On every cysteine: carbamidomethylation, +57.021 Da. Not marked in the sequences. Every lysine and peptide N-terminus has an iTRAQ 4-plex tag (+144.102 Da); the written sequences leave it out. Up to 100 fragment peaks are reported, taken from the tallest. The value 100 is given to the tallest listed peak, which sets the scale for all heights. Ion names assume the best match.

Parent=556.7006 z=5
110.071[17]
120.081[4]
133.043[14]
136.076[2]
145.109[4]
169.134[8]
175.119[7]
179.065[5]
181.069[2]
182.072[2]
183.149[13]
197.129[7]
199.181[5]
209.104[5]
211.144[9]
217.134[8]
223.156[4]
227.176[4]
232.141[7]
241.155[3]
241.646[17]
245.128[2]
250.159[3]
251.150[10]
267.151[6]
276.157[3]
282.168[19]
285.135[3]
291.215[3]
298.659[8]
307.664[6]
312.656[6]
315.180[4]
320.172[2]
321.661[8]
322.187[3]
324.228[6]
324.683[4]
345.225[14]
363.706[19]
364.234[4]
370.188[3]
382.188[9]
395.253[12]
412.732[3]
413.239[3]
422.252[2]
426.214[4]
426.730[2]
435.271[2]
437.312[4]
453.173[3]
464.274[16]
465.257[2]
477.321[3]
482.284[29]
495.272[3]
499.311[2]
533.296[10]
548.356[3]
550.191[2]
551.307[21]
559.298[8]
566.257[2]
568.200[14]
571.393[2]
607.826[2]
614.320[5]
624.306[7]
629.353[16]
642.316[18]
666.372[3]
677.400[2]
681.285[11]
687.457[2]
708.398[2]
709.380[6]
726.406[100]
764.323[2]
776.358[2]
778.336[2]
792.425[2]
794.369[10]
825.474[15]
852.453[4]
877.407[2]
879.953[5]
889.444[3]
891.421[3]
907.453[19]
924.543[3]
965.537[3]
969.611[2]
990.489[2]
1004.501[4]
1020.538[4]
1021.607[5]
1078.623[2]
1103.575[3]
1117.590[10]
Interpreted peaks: 175.12 is y1, 232.14 is y2, 345.23 is y3, 629.35 is y5, 315.18 is y5++, 726.41 is y6, 363.71 is y6++, 825.47 is y7, 413.24 is y7++, 924.54 is y8, 282.17 is b1, 395.25 is b2, 482.28 is b3, 241.65 is b3++, 642.32 is b4, 321.66 is b4++, 370.19 is b5++, 852.45 is b6, 426.73 is b6++, 965.54 is b7, 1078.62 is b8, 879.95 is b14++, 465.26 is y4-NH3, 709.38 is y6-NH3, 464.27 is b3-H2O, 624.31 is b4-H2O, 312.66 is b4-H2O++, 614.32 is a4, 169.13 is internal PV-CO, 183.15 is internal PL-CO, 197.13 is internal PV, 199.18 is internal LL-CO, 209.10 is internal HA, 211.14 is internal PL, 217.13 is internal PF-CO, 223.16 is internal LH-CO, 227.18 is internal LL, 245.13 is internal PF, 251.15 is internal LH, 285.14 is internal FH, 322.19 is internal LHA, 324.23 is internal PLL, 364.23 is internal ILH, 382.19 is internal PFH, 435.27 is internal ILHA, 437.31 is internal PLLI, 453.17 is internal HAED, 477.32 is internal LILH, 495.27 is internal PFHL, 687.46 is internal PLLILH, 110.07 is H immonium, 120.08 is F immonium, 133.04 is C(cam) immonium, 145.11 is tag ion
Best candidate: HISCPLLILHAEDDPVVPFHLGR (prob. 0.99)
Modified residues: only the fixed ones
Chemical formula: C124[13C]3H199N34[15N]O33S
Theoretical neutral mass: 2778.4761 Da
Error: -3.4 ppm
Explained intensity: 70%
Bonds covered: 16 of 22
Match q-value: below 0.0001
Protein: Lysophosphatidylserine lipase ABHD12 (Abhd12, Q99LR1)
Protein positions: 320-342
Residues the ladder does not order: L9-D14, F19-H20

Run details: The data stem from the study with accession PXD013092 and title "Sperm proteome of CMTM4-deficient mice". Origin (species): Mus musculus. Sample conditions: material: sperm; itraq mix: Cmtm4 knockout and wild type. The digesting enzyme was trypsin. Measured on Q Exactive.